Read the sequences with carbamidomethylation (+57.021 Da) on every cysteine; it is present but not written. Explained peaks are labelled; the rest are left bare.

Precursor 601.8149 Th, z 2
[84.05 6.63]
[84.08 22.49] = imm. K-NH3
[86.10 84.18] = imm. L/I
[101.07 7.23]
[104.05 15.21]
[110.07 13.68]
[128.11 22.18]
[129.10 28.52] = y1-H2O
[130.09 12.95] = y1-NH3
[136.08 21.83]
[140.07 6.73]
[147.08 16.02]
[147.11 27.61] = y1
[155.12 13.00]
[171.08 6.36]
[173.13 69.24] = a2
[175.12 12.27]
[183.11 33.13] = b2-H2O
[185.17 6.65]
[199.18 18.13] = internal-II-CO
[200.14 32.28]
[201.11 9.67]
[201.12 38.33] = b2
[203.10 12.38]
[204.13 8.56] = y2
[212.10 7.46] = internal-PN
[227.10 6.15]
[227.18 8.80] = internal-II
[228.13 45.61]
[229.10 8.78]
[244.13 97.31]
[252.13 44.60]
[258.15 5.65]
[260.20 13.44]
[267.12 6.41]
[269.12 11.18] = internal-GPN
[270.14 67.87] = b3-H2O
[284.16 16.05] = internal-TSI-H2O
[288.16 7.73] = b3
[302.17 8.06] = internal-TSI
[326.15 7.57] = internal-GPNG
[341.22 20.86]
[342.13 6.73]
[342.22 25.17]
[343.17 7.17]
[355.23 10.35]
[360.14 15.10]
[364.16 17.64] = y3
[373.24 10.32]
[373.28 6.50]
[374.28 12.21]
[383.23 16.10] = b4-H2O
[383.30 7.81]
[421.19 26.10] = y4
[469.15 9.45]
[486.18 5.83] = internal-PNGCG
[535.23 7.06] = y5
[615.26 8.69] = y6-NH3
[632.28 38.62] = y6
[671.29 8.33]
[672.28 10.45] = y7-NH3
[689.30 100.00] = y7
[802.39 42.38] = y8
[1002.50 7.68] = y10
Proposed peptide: VTSIIGPNGCGK (0.99)
Theoretical neutral mass: 1201.6125 Da | Mass error: +2.3 ppm | Explained intensity: 57% | Cleavages seen: 10 of 11 | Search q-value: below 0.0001 | Neutral mass: 1201.615 Da | Residues the ladder does not order: V1-T2

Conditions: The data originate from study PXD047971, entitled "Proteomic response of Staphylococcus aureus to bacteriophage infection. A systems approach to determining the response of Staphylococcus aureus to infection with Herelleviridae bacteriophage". Sample source (organism): Staphylococcus aureus. Conditions of this sample: strain: SA191REV (sequence type 239); material: cells; medium: LB. Proteolysis: trypsin. The mass spectrometer used for acquisition was Q Exactive HF.